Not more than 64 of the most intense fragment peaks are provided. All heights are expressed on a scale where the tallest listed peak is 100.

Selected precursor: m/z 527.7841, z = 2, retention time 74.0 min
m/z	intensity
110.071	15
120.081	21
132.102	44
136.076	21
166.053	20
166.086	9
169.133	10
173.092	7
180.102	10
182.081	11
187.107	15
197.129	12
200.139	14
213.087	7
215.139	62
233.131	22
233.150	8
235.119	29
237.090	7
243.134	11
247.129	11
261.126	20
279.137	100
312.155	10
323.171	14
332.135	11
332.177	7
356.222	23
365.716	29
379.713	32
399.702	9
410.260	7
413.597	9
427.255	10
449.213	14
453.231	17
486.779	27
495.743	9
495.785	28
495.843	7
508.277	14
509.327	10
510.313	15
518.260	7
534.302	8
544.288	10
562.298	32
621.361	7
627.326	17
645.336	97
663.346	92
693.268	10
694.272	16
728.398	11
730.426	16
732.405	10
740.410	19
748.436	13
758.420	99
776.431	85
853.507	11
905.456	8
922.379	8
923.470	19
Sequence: HPDVLTIM(+15.99)L (0.99)
Mods: oxidation on M8; Molecular formula: C47H79N11O14S; Error: +0.7 ppm; Cleavages seen: 6 of 8; Species: Homo sapiens; Measured neutral mass: 1053.554 Da; Order not shown by the fragments: H1-P2, D3-V4
Interpreted peaks:
110.071	15	immonium H
120.081	21	n/a
132.102	44	y1
136.076	21	n/a
166.053	20	n/a
166.086	9	n/a
169.133	10	n/a
173.092	7	n/a
180.102	10	n/a
182.081	11	n/a
187.107	15	n/a
197.129	12	n/a
200.139	14	n/a
213.087	7	PD internal
215.139	62	y2-CH4SO
233.131	22	n/a
233.150	8	n/a
235.119	29	b2
237.090	7	n/a
243.134	11	n/a
247.129	11	n/a
261.126	20	y2-H2O
279.137	100	y2
312.155	10	PDV internal
323.171	14	b6-H2O^2
332.135	11	b3-H2O
332.177	7	b6^2
356.222	23	n/a
365.716	29	n/a
379.713	32	b7-H2O^2
399.702	9	n/a
410.260	7	n/a
413.597	9	n/a
427.255	10	n/a
449.213	14	b4
453.231	17	b8-H2O^2
486.779	27	n/a
495.743	9	n/a
495.785	28	precursor-CH4SO^2
495.843	7	n/a
508.277	14	n/a
509.327	10	n/a
510.313	15	n/a
518.260	7	n/a
534.302	8	a5
544.288	10	b5-H2O
562.298	32	b5
621.361	7	n/a
627.326	17	n/a
645.336	97	b6-H2O
663.346	92	b6
693.268	10	n/a
694.272	16	n/a
728.398	11	n/a
730.426	16	n/a
732.405	10	n/a
740.410	19	n/a
748.436	13	a7
758.420	99	b7-H2O
776.431	85	b7
853.507	11	y8-CH4SO
905.456	8	b8-H2O
922.379	8	n/a
923.470	19	b8

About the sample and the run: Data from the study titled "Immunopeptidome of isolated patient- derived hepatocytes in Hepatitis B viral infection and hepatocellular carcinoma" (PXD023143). Origin (species): Homo sapiens. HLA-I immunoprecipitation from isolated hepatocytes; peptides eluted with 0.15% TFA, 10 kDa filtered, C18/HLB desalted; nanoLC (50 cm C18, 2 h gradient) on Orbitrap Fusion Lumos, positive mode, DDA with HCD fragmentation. Conditions of this sample: extract: HLA-I bound peptides (immunoprecipitation). The samples were not digested with a protease. Fragmentation: HCD; instrument: Orbitrap Fusion Lumos.